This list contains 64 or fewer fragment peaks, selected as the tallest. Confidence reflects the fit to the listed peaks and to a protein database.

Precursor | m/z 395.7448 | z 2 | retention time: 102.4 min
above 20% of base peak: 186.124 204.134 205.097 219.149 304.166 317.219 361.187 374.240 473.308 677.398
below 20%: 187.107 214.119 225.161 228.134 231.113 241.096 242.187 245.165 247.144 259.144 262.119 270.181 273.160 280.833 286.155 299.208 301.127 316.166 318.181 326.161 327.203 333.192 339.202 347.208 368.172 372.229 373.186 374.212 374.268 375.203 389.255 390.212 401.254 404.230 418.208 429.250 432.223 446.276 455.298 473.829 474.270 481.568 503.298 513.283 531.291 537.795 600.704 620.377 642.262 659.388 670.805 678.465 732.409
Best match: ILFVGGGK (confidence 30%) or other (confidence 70%)
Neutral mass: 789.475 Da
Fragment assignments: [(186.124, "y2-H2O"), (187.107, "y2-NH3"), (204.134, "y2"), (214.119, "internal VGG"), (219.149, "internal FV-CO"), (247.144, "internal FV"), (304.166, "internal FVG"), (318.181, "y4"), (339.202, "y7++"), (361.187, "internal FVGG"), (374.240, "b3"), (455.298, "b4-H2O"), (473.308, "b4"), (677.398, "y7")]

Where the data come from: Origin (species): Chlorobaculum tepidum TLS. The sample: material: whole cell lysate; time: 40 hours post incubation. Cleavage enzyme: trypsin. Fragmented using HCD.